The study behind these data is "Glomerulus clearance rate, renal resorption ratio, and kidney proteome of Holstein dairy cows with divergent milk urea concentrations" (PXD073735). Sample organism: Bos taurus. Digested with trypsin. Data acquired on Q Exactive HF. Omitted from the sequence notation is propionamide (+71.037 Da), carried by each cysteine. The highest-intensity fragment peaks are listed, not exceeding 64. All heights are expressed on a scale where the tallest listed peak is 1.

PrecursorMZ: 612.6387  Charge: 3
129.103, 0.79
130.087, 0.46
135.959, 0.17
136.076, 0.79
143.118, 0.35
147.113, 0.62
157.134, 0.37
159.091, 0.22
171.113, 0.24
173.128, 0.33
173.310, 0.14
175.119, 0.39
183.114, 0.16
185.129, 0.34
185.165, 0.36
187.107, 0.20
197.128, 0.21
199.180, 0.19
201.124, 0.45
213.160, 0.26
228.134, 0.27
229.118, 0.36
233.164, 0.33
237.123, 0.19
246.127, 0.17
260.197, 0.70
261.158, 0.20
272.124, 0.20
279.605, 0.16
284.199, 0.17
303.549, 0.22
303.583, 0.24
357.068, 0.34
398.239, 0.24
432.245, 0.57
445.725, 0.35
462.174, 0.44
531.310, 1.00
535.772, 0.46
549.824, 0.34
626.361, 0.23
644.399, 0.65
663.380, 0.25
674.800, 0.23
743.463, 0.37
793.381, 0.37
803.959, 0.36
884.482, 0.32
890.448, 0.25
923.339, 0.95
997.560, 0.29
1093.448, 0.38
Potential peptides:
  MYHQTM[+15.9949]DVAVLVGDLK, weak
  M[+15.9949]YHQTMDVAVLVGDLK, very weak
The site of the modification is ambiguous.
Source protein: Harmonin (USH1C, Q3MHQ0)
Organism: Bos taurus
Neutral mass: 1834.894 Da
Ion assignments (top candidate):
| m/z | ion |
|---|---|
| 129.103 | y1-H2O |
| 130.087 | y1-NH3 |
| 136.076 | immonium Y |
| 147.113 | y1 |
| 260.197 | y2 |
| 272.124 | internal VGD |
| 284.199 | internal AVL |
| 432.245 | y4 |
| 462.174 | b7(2+) |
| 531.310 | y5 |
| 644.399 | y6 |
| 743.463 | y7 |
| 923.339 | b7 |
| 1093.448 | b9 |